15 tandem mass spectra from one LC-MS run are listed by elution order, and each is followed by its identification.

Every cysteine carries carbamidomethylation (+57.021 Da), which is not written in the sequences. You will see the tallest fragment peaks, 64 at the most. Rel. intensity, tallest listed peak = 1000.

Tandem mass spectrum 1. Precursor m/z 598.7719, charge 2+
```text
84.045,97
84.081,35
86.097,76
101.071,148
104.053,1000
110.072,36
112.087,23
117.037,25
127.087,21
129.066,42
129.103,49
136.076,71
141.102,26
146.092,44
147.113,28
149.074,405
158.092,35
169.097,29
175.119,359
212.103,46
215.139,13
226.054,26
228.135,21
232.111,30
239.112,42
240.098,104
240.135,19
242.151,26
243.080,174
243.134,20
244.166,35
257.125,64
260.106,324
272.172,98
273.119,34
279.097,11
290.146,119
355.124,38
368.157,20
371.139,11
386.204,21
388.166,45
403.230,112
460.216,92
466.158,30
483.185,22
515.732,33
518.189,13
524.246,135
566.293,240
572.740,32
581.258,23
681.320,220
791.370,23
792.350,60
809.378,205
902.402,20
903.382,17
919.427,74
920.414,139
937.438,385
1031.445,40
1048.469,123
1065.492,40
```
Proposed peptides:
  MQQQDYLDR | 0.99
Formula: C49H77N15O18S
Calculated mass: 1195.5292 Da
Order not fixed by the main ion series: none
Labelled peaks: 84.05 [imm. Q-NH3] | 86.10 [imm. L/I] | 101.07 [imm. Q] | 104.05 [imm. M] | 112.09 [imm. R-NH3] | 136.08 [imm. Y] | 158.09 [y1-NH3] | 175.12 [y1] | 232.11 [a2] | 243.08 [b2-NH3] | 257.13 [int. QQ] | 260.11 [b2] | 273.12 [y2-NH3] | 279.10 [int. DY] | 290.15 [y2] | 371.14 [b3-NH3] | 386.20 [y3-NH3] | 388.17 [b3] | 403.23 [y3] | 460.22 [y7-H2O++] | 524.25 [y8-H2O++] | 566.29 [y4] | 681.32 [y5] | 791.37 [y6-H2O] | 792.35 [y6-NH3] | 809.38 [y6] | 919.43 [y7-H2O] | 920.41 [y7-NH3] | 937.44 [y7] | 1048.47 [y8-NH3] | 1065.49 [y8]

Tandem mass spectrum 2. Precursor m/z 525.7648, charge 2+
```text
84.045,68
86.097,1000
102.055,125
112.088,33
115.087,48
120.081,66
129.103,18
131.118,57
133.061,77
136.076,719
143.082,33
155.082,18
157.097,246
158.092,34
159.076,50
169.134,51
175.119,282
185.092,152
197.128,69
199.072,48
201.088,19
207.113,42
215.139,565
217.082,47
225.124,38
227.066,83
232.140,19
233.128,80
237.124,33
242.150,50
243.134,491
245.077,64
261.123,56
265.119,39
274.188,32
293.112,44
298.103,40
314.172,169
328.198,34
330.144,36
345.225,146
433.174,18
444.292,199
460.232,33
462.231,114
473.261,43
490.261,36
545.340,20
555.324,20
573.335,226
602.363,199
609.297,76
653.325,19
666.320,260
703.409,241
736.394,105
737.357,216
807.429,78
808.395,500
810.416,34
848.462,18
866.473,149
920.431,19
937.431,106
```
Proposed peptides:
  LEAAGFSAER | 0.99
Formula: C45H71N13O16
Calculated mass: 1049.5142 Da
Order not fixed by the main ion series: S7-E9
Labelled peaks: 84.05 [imm. E-H2O] | 86.10 [imm. L/I] | 102.06 [imm. E] | 112.09 [imm. R-NH3] | 115.09 [int. AA-CO] | 120.08 [imm. F] | 143.08 [int. AA] | 158.09 [y1-NH3] | 159.08 [int. SA] | 175.12 [y1] | 201.09 [int. EA] | 215.14 [a2] | 225.12 [b2-H2O] | 243.13 [b2] | 314.17 [b3] | 462.23 [y4] | 609.30 [y5] | 666.32 [y6] | 737.36 [y7] | 808.40 [y8] | 937.43 [y9]
Further peaks fit a co-eluting peptide: SPYTGTVIGR, 2+, precursor 525.78. Ions: 185.09 [b2] | 232.14 [y2] | 345.23 [y3] | 444.29 [y4] | 545.34 [y5] | 602.36 [y6] | 703.41 [y7] | 866.47 [y8]

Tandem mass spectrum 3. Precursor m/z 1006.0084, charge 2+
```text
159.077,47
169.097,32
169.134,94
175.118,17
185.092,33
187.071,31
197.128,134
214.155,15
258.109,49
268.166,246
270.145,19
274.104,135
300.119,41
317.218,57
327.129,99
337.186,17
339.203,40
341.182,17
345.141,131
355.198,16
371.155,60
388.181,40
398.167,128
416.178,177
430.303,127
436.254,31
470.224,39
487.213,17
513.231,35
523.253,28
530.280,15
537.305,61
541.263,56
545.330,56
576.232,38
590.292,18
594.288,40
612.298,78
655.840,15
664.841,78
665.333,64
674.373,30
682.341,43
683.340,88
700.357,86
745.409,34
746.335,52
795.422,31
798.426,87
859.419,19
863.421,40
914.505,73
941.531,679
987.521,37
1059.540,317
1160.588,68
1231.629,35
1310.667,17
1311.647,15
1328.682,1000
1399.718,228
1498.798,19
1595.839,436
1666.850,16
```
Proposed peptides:
  SADAAPVAPATPVSSVQSAER | 0.99
Formula: C84H139N25O32
Calculated mass: 2010.0018 Da
Order not fixed by the main ion series: S1-A2, P12-V13, S14-V16, Q17-E20
Labelled peaks: 159.08 [b2] | 169.10 [int. AP] | 169.13 [int. PV-CO] | 175.12 [y1] | 187.07 [int. AD] | 197.13 [int. PV] | 258.11 [int. ADA] | 268.17 [int. APV] | 270.15 [int. PAT] | 274.10 [b3] | 327.13 [b4-H2O] | 339.20 [int. AAPV] | 341.18 [int. APAT] | 345.14 [b4] | 388.18 [a5] | 398.17 [b5-H2O] | 416.18 [b5] | 436.25 [int. PVAPA] | 513.23 [b6] | 530.28 [y10++] | 537.31 [int. PVAPAT] | 590.29 [y5] | 594.29 [b7-H2O] | 612.30 [b7] | 655.84 [y13-H2O++] | 664.84 [y13++] | 665.33 [b8-H2O] | 683.34 [b8] | 700.36 [y14++] | 798.43 [y16++] | 863.42 [y8] | 1059.54 [y10] | 1160.59 [y11] | 1231.63 [y12] | 1310.67 [y13-H2O] | 1311.65 [y13-NH3] | 1328.68 [y13] | 1399.72 [y14] | 1498.80 [y15] | 1595.84 [y16] | 1666.85 [y17]

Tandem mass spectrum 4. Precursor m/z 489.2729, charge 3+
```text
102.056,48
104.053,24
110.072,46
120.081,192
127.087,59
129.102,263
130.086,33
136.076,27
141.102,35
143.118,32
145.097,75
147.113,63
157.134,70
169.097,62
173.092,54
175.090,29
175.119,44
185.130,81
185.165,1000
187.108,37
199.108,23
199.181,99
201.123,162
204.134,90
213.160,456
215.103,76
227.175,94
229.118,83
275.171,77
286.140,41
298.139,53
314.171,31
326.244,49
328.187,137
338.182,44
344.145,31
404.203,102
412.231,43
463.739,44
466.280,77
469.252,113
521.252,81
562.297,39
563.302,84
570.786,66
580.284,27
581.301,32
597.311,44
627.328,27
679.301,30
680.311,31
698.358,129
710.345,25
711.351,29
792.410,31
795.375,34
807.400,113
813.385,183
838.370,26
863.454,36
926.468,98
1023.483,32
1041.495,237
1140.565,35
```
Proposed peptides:
  VLLVDLDTQGHAGK | 0.99
Formula: C64H108N18O21
Calculated mass: 1464.7936 Da
Order not fixed by the main ion series: V1-L2
Labelled peaks: 110.07 [imm. H] | 129.10 [y1-H2O] | 130.09 [y1-NH3] | 147.11 [y1] | 185.17 [a2] | 187.11 [y2-NH3] | 199.18 [int. LL-CO] | 201.12 [int. DL-CO] | 204.13 [y2] | 213.16 [b2] | 215.10 [int. VD] | 227.18 [int. LL] | 229.12 [int. DL] | 275.17 [y3] | 326.24 [b3] | 328.19 [int. LVD] | 344.15 [int. DLD] | 412.23 [y4] | 463.74 [y9++] | 469.25 [y5] | 521.25 [y10++] | 570.79 [y11++] | 580.28 [y6-NH3] | 597.31 [y6] | 627.33 [y12++] | 698.36 [y7] | 795.38 [y8-H2O] | 813.39 [y8] | 926.47 [y9] | 1023.48 [y10-H2O] | 1041.50 [y10] | 1140.57 [y11]
Further peaks fit a co-eluting peptide: ATFKPAELDGLPEDYRK, 4+, precursor 488.26. Ions: 173.09 [b2] | 466.28 [y3] | 581.30 [y4] | 710.35 [y5] | 807.40 [y6]

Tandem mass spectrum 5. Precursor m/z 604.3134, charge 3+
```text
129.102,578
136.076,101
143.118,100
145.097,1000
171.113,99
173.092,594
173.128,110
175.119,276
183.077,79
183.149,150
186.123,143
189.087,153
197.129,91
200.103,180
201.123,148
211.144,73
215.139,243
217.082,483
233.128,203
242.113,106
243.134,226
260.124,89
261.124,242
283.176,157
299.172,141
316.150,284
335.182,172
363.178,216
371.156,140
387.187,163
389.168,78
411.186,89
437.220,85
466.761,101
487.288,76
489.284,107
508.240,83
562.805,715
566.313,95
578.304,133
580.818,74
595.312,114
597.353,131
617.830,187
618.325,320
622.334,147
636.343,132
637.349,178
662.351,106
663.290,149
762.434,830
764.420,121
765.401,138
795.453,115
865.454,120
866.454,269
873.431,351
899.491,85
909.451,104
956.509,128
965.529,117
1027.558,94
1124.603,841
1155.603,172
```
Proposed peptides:
  TASEVAQPAGHPVFMLR | 0.99
Formula: C80H127N23O23S
Calculated mass: 1809.9196 Da
Order not fixed by the main ion series: T1-A2, A6-Q7, P12-V13, F14-L16
Labelled peaks: 143.12 [int. VA-CO] | 145.10 [a2] | 171.11 [int. VA] | 173.09 [b2] | 175.12 [y1] | 189.09 [int. SE-CO] | 197.13 [int. PV] | 200.10 [int. AQ] | 217.08 [int. SE] | 242.11 [b3-H2O] | 260.12 [b3] | 299.17 [int. VAQ] | 316.15 [int. SEV] | 363.18 [int. PAGH] | 371.16 [b4-H2O] | 387.19 [int. ASEV] | 389.17 [b4] | 562.81 [y10++] | 566.31 [y4] | 618.33 [y11-NH3++] | 662.35 [y12++] | 762.43 [y6] | 899.49 [y7] | 956.51 [y8] | 1027.56 [y9] | 1124.60 [y10]

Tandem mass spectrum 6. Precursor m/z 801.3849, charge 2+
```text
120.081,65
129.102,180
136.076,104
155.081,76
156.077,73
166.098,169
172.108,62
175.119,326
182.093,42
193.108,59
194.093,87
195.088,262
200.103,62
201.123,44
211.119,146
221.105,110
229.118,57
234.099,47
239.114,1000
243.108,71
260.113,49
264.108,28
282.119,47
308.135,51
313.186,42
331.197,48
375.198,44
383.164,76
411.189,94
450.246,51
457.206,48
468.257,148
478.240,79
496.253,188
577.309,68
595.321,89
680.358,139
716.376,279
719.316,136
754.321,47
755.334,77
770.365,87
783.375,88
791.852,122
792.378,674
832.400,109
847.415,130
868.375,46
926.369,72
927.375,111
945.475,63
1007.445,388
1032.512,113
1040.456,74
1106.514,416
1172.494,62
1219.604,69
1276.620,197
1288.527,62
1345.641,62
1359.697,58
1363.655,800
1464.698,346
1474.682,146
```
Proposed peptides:
  HTSGIVCMPMLAER | 0.99
Formula: C66H112N20O20S3
Calculated mass: 1600.7524 Da
Order not fixed by the main ion series: P9-L11, A12-E13
Labelled peaks: 175.12 [y1] | 211.12 [a2] | 221.11 [b2-H2O] | 239.11 [b2] | 308.14 [b3-H2O] | 375.20 [y3] | 383.16 [b4] | 468.26 [a5] | 478.24 [b5-H2O] | 496.25 [b5] | 577.31 [b6-H2O] | 595.32 [b6] | 716.38 [y6] | 792.38 [parent-H2O++] | 847.42 [y7] | 868.38 [b8-H2O] | 1007.45 [y8] | 1106.51 [y9] | 1219.60 [y10] | 1276.62 [y11] | 1345.64 [y12-H2O] | 1363.66 [y12] | 1464.70 [y13]

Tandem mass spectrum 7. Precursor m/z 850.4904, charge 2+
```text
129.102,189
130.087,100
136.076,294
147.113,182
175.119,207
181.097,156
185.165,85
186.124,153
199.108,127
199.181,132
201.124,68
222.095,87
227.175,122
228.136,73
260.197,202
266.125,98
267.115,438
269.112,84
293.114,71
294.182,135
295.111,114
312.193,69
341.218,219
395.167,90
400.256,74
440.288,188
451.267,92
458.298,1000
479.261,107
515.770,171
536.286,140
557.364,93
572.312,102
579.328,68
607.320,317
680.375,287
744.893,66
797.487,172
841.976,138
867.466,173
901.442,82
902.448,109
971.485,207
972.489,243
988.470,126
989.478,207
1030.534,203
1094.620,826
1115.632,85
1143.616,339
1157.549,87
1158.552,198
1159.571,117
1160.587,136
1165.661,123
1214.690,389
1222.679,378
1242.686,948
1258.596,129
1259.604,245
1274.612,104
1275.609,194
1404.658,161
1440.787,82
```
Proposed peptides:
  RLPAQATEYIVPTLK | 0.90
Formula: C78H130N20O22
Calculated mass: 1698.9669 Da
Order not fixed by the main ion series: R1-E8, P12-T13
Labelled peaks: 129.10 [y1-H2O] | 130.09 [y1-NH3] | 136.08 [imm. Y] | 147.11 [y1] | 260.20 [y2] | 294.18 [int. PTL-H2O] | 312.19 [int. PTL] | 440.29 [y4-H2O] | 458.30 [y4] | 515.77 [b9++] | 557.36 [y5] | 572.31 [b10++] | 841.98 [parent-NH3++] | 867.47 [b8] | 1030.53 [b9] | 1143.62 [b10] | 1214.69 [a11] | 1242.69 [b11] | 1440.79 [b13]
Further peaks fit a co-eluting peptide: ILNVTGEPVDEMGPVK, 2+, precursor 849.44. Ions: 227.18 [b2] | 341.22 [b3] | 400.26 [y4] | 971.49 [y9] | 1157.55 [y11] | 1258.60 [y12]

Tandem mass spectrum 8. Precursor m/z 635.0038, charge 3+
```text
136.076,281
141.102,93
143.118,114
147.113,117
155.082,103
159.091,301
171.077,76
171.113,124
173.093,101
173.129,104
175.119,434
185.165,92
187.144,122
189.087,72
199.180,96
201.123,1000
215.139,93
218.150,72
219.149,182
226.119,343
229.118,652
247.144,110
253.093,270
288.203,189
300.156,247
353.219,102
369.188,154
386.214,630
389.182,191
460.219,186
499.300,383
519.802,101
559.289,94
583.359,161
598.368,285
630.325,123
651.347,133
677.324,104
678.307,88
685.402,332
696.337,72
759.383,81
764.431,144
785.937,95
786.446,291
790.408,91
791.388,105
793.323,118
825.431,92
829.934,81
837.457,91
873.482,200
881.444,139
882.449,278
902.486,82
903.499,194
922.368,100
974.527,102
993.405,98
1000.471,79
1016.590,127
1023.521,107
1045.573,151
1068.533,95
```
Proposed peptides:
  DIAPQYAVATSTSVIPNR | 0.99
Formula: C83H135N23O28
Calculated mass: 1901.9847 Da
Order not fixed by the main ion series: D1-I2, P4-V8, P16-N17
Labelled peaks: 136.08 [imm. Y] | 143.12 [int. AV-CO] | 155.08 [int. AT-H2O] | 171.08 [int. TS-H2O] | 171.11 [int. AV] | 173.09 [int. AT] | 175.12 [y1] | 189.09 [int. TS] | 201.12 [a2] | 226.12 [int. PQ] | 229.12 [b2] | 300.16 [b3] | 369.19 [y3-NH3] | 386.21 [y3] | 389.18 [int. PQY] | 460.22 [int. APQY] | 499.30 [y4] | 559.29 [int. PQYAV] | 598.37 [y5] | 630.33 [int. PQYAVA] | 685.40 [y6] | 786.45 [y7] | 873.48 [y8] | 974.53 [y9] | 1045.57 [y10]

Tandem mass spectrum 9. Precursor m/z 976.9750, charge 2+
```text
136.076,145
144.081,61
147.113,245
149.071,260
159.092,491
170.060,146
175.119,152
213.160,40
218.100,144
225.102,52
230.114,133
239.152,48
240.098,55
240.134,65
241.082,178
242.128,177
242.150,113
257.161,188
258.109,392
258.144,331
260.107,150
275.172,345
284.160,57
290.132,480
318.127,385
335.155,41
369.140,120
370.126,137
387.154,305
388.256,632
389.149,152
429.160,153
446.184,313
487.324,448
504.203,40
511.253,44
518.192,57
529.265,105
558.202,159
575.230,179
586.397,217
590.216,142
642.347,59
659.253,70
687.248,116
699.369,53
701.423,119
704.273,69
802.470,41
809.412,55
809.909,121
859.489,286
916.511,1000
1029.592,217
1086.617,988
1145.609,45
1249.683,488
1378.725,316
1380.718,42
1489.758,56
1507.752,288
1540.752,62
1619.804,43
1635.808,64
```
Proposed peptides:
  WMQEEYGLGGTDVVLQK | 0.99
Formula: C87H133N21O28S
Calculated mass: 1951.9350 Da
Order not fixed by the main ion series: W1-M2
Labelled peaks: 136.08 [imm. Y] | 147.11 [y1] | 159.09 [imm. W] | 213.16 [int. VL] | 230.11 [int. QE-CO] | 240.10 [int. QE-H2O] | 242.15 [int. LQ] | 257.16 [y2-H2O] | 258.11 [int. QE] | 258.14 [y2-NH3] | 260.11 [int. MQ] | 275.17 [y2] | 290.13 [a2] | 318.13 [b2] | 369.14 [int. QEE-H2O] | 387.15 [int. QEE] | 388.26 [y3] | 389.15 [int. MQE] | 429.16 [b3-NH3] | 446.18 [b3] | 487.32 [y4] | 518.19 [int. MQEE] | 558.20 [b4-NH3] | 575.23 [b4] | 586.40 [y5] | 687.25 [b5-NH3] | 701.42 [y6] | 704.27 [b5] | 802.47 [y7] | 809.41 [y15-H2O++] | 809.91 [y15-NH3++] | 859.49 [y8] | 916.51 [y9] | 1029.59 [y10] | 1086.62 [y11] | 1249.68 [y12] | 1378.73 [y13] | 1489.76 [y14-H2O] | 1507.75 [y14] | 1635.81 [y15]

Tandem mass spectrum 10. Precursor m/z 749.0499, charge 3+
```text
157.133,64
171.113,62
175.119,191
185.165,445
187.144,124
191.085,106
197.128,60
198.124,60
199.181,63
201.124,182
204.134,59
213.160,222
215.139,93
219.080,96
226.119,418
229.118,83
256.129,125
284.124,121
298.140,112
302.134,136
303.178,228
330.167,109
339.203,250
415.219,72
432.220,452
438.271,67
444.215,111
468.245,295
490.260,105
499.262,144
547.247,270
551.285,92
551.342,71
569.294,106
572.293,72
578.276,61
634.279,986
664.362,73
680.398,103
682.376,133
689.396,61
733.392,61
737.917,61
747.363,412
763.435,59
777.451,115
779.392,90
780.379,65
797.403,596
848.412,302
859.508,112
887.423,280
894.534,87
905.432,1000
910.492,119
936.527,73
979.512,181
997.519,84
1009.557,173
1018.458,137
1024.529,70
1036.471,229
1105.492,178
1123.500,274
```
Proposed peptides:
  VLPQLETLDISMGTLSDEGAR | 0.99
Formula: C95H161N25O35S
Calculated mass: 2244.1308 Da
Order not fixed by the main ion series: V1-L2, P3-Q4, L5-E6, T7-L8, G19-A20
Labelled peaks: 175.12 [y1] | 185.17 [a2] | 187.14 [int. TL-CO] | 191.09 [int. SM-CO] | 197.13 [int. TL-H2O] | 198.12 [int. PQ-CO] | 201.12 [int. IS] | 213.16 [b2] | 215.14 [int. TL] | 219.08 [int. SM] | 226.12 [int. PQ] | 229.12 [int. LD] | 303.18 [y3] | 330.17 [int. TLD] | 339.20 [int. LPQ] | 432.22 [y4] | 438.27 [b4] | 444.22 [y9-H2O++] | 468.25 [int. PQLE] | 547.25 [y5] | 569.29 [int. PQLET] | 634.28 [y6] | 680.40 [b6] | 682.38 [int. PQLETL] | 747.36 [y7] | 763.44 [b7-H2O] | 848.41 [y8] | 887.42 [y9-H2O] | 894.53 [b8] | 905.43 [y9] | 1009.56 [b9] | 1018.46 [y10-H2O] | 1036.47 [y10] | 1105.49 [y11-H2O] | 1123.50 [y11]

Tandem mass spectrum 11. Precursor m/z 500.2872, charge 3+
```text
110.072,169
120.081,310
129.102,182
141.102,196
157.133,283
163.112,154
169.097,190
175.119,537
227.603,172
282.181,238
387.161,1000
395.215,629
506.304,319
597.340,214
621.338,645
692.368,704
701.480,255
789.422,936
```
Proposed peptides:
  FPAPALLPADAFLR | 0.90
Formula: C73H111N17O17
Calculated mass: 1497.8344 Da
Order not fixed by the main ion series: F1-L6, A11-L13
Labelled peaks: 120.08 [imm. F] | 141.10 [int. PA-CO] | 169.10 [int. PA] | 175.12 [y1] | 282.18 [int. PAL] | 395.22 [y7++] | 506.30 [y4] | 597.34 [b6] | 621.34 [y5] | 692.37 [y6] | 789.42 [y7]

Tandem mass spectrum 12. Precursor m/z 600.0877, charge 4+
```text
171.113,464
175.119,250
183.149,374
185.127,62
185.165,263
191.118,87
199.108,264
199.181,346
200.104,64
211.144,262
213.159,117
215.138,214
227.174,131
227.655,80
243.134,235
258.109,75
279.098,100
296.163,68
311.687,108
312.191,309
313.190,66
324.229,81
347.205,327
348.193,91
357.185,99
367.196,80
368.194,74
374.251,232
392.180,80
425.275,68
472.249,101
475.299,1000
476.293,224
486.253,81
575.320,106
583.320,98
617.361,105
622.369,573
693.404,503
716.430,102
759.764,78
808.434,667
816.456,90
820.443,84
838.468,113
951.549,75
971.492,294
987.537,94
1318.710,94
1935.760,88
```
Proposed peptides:
  TPIIEQGVLKSFLYDAFTARK | 0.99
Formula: C112H177N27O31
Calculated mass: 2396.3104 Da
Order not fixed by the main ion series: T1-P2, E5-V8, K10-L13, A19-K21
Labelled peaks: 171.11 [a2] | 183.15 [int. PI-CO] | 185.17 [int. VL-CO] | 199.11 [b2] | 199.18 [int. II-CO] | 211.14 [int. PI] | 213.16 [int. VL] | 215.14 [int. IE-CO] | 227.17 [int. II] | 243.13 [int. IE] | 258.11 [int. EQ] | 279.10 [int. YD] | 311.69 [y5++] | 312.19 [b3] | 324.23 [int. PII] | 347.21 [y6++] | 348.19 [int. SFL] | 374.25 [y3] | 392.18 [int. LYD] | 425.28 [b4] | 475.30 [y4] | 486.25 [y8++] | 622.37 [y5] | 693.40 [y6] | 808.43 [y7] | 838.47 [b8] | 951.55 [b9] | 971.49 [y8]

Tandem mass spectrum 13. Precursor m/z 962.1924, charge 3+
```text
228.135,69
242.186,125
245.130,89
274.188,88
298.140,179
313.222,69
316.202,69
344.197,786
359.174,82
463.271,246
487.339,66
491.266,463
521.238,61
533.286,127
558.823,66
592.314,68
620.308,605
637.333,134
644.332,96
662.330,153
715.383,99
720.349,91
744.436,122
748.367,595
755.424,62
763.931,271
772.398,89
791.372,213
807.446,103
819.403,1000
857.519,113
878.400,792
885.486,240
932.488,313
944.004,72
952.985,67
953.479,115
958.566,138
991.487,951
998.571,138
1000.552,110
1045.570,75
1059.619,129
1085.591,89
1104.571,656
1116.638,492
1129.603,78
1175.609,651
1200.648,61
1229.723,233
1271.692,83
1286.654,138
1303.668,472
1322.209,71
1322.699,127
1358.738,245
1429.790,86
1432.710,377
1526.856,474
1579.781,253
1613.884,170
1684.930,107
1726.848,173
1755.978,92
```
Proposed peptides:
  IKAMEAAGILMAASPAELGTTLQEALKR | 0.99
Formula: C125H218N34O39S2
Calculated mass: 2883.5562 Da
Order not fixed by the main ion series: I1-K2, M4-A6, A16-E17, Q23-E24, A25-R28
Labelled peaks: 242.19 [b2] | 298.14 [int. PAE] | 313.22 [b3] | 487.34 [y4] | 491.27 [b10-NH3++] | 558.82 [y10++] | 592.31 [b12-NH3++] | 644.33 [b6] | 715.38 [b7] | 744.44 [y6] | 755.42 [y14-NH3++] | 763.93 [y14++] | 772.40 [b8] | 807.45 [y15++] | 857.52 [y7] | 885.49 [b9] | 944.00 [y18++] | 958.57 [y8] | 998.57 [b10] | 1000.55 [y19++] | 1059.62 [y9] | 1085.59 [y21++] | 1116.64 [y10] | 1129.60 [b11] | 1200.65 [b12] | 1229.72 [y11] | 1271.69 [b13] | 1286.65 [y25++] | 1322.21 [y26++] | 1322.70 [y26++ isotope] | 1358.74 [b14] | 1429.79 [y13] | 1526.86 [y14] | 1613.88 [y15] | 1684.93 [y16] | 1755.98 [y17]

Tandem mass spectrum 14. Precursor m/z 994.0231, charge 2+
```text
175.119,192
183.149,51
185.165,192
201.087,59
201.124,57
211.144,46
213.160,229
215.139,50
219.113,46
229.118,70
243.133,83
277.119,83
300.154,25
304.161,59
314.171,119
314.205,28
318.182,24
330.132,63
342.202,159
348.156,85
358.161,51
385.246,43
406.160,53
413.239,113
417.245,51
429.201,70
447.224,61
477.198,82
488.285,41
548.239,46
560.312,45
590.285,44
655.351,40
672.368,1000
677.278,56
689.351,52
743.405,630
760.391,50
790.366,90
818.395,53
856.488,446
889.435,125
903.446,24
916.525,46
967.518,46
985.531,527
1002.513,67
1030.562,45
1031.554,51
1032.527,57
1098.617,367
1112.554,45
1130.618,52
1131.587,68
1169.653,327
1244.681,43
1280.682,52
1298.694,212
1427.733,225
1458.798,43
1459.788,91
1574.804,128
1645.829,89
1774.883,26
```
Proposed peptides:
  VLEAFEEALELAPSALER | 0.99
Formula: C89H143N21O30
Calculated mass: 1986.0310 Da
Order not fixed by the main ion series: V1-L2, P13-S14
Labelled peaks: 175.12 [y1] | 185.17 [a2] | 201.09 [int. EA] | 213.16 [b2] | 215.14 [int. LE-CO] | 219.11 [int. AF] | 243.13 [int. LE] | 277.12 [int. FE] | 304.16 [y2] | 314.17 [int. LEA] | 314.21 [a3] | 330.13 [int. EEA] | 342.20 [b3] | 348.16 [int. EAF] | 385.25 [a4] | 406.16 [int. FEE] | 413.24 [b4] | 417.25 [y3] | 477.20 [int. EAFE] | 488.29 [y4] | 560.31 [b5] | 672.37 [y6] | 689.35 [b6] | 743.41 [y7] | 818.40 [b7] | 856.49 [y8] | 889.44 [b8] | 967.52 [y9-H2O] | 985.53 [y9] | 1002.51 [b9] | 1098.62 [y10] | 1169.65 [y11] | 1280.68 [y12-H2O] | 1298.69 [y12] | 1427.73 [y13] | 1574.80 [y14] | 1645.83 [y15] | 1774.88 [y16]

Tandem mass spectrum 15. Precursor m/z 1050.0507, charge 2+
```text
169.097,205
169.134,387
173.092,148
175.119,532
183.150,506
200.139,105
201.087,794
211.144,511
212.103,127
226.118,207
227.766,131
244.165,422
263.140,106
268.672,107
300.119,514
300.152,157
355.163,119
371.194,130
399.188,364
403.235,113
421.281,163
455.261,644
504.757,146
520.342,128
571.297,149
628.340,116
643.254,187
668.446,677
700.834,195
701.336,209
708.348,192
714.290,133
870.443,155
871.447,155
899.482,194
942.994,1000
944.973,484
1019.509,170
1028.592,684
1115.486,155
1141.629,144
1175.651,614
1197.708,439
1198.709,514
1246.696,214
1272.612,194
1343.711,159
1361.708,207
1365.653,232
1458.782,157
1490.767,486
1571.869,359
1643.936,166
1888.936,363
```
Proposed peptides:
  PLPSDVEDAFSCLPLALVR | 0.90
Formula: C94H151N23O29S
Calculated mass: 2098.0769 Da
Order not fixed by the main ion series: P1-L2, P3-V6, S11-L13, P14-V18
Labelled peaks: 175.12 [y1] | 183.15 [a2] | 211.14 [b2] | 300.12 [int. PSD] | 399.19 [int. PSDV] | 643.25 [int. PSDVED] | 668.45 [y6] | 944.97 [y17++] | 1028.59 [y9] | 1175.65 [y10] | 1246.70 [y11] | 1343.71 [y12-H2O] | 1361.71 [y12] | 1490.77 [y13] | 1888.94 [y17]

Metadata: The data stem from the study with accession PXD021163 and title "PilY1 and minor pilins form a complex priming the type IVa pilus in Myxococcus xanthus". The sample originates from Myxococcus xanthus DK 1622. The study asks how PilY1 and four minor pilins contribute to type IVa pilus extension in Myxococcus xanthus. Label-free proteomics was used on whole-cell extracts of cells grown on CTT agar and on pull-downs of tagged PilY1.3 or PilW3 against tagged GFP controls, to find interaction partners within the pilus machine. Recorded for this sample: strain: DK1622 derivative. The protease here was trypsin. Mass spectrometer: Q Exactive.